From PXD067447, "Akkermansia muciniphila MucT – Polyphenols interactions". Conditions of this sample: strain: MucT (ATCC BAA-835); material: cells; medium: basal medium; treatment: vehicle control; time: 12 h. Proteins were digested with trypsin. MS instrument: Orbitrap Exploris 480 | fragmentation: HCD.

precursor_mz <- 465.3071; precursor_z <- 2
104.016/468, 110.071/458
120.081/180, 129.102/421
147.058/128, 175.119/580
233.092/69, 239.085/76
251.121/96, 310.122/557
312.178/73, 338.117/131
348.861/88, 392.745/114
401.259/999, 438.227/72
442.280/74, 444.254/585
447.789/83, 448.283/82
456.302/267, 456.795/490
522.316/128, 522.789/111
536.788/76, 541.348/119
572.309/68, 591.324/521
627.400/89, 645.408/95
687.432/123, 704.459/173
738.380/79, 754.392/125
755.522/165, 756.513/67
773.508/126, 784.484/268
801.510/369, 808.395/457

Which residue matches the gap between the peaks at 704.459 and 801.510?
Gap of 97.051 observed, consistent with residue mass 97.053 for proline (P).

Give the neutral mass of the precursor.
(m/z − 1.00728) × 2 = 928.600 Da.

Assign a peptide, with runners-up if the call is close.
KPFLLRR
Probability: 0.95
Other candidates: none in contention

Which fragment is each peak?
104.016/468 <?>, 110.071/458 <?>
120.081/180 <immonium F>, 129.102/421 <?>
147.058/128 <?>, 175.119/580 <y1>
233.092/69 <?>, 239.085/76 <?>
251.121/96 <?>, 310.122/557 <?>
312.178/73 <?>, 338.117/131 <?>
348.861/88 <?>, 392.745/114 <y6-NH3 2+>
401.259/999 <y6 2+>, 438.227/72 <?>
442.280/74 <?>, 444.254/585 <?>
447.789/83 <?>, 448.283/82 <?>
456.302/267 <precursor-H2O 2+>, 456.795/490 <precursor-NH3 2+>
522.316/128 <?>, 522.789/111 <?>
536.788/76 <?>, 541.348/119 <?>
572.309/68 <?>, 591.324/521 <?>
627.400/89 <PFLLR internal>, 645.408/95 <?>
687.432/123 <y5-NH3>, 704.459/173 <y5>
738.380/79 <?>, 754.392/125 <?>
755.522/165 <?>, 756.513/67 <?>
773.508/126 <?>, 784.484/268 <y6-NH3>
801.510/369 <y6>, 808.395/457 <?>

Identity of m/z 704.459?
Peak m/z 704.459 -> y5: the last 5 residues (FLLRR), charge 1+.

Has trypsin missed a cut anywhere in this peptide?
Cleavage did not occur after R6; the total is 1.